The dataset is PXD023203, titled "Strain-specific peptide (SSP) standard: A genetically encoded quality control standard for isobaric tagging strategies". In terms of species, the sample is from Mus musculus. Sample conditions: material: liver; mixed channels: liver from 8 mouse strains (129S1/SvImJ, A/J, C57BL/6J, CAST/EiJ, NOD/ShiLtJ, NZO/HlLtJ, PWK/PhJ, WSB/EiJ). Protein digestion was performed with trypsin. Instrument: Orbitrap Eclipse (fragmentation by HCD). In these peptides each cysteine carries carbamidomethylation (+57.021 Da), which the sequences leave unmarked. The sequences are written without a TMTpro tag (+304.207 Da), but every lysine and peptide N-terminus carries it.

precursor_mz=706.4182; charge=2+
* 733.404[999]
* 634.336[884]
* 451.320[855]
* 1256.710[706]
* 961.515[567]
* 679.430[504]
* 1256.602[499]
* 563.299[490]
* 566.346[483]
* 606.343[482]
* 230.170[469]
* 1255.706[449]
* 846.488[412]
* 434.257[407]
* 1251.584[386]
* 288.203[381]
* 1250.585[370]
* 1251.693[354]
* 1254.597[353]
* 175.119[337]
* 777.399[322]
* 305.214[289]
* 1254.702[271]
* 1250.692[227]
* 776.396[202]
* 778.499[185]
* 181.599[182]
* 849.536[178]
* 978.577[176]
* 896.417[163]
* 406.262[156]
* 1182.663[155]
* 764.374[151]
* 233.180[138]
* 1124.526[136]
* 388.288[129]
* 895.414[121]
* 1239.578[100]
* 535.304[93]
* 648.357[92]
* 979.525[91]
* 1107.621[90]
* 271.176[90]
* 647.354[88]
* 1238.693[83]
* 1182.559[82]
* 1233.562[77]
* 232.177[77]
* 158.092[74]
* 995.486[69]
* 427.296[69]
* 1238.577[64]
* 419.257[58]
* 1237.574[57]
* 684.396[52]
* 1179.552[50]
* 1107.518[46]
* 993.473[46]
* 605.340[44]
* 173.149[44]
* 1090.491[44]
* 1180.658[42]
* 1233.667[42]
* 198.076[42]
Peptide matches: {"EEAVIDK": 0.98}
Monoisotopic mass: 1410.8215 Da | Error: +0.2 ppm | Matched intensity: 47% | Order taken from the database: none
Peak annotations: {"451.320": "y1", "566.346": "y2", "679.430": "y3", "778.499": "y4", "849.536": "y5", "978.577": "y6", "434.257": "b1", "563.299": "b2", "634.336": "b3", "733.404": "b4", "846.488": "b5", "961.515": "b6", "406.262": "a1", "535.304": "a2", "606.343": "a3", "305.214": "intact tag"}
Another precursor seems to contribute: NTDEMVELR (2+), giving y1 175.119, y2 288.203, y5 647.354, b4 764.374, y6 776.396, b5 895.414